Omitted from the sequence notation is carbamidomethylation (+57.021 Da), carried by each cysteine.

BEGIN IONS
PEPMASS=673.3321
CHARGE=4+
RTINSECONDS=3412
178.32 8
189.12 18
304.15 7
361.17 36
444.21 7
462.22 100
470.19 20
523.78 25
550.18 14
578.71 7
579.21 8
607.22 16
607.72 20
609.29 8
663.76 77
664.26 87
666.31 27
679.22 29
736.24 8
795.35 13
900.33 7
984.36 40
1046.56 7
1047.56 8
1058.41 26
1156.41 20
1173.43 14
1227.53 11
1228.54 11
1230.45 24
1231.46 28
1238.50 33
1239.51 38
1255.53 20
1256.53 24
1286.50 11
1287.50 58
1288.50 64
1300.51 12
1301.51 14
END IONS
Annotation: no assignments
Proposed peptide: TITRAPM[Oxidation]RGHLECTDQPGVSITSF
Posterior probability: 45%

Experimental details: Origin (species): Homo sapiens. The sample: method: Orbitrap Fusion Lumos, chymotrypsin digest, EThcD. The peptides result from digestion with chymotrypsin. Fragmentation by EThcD.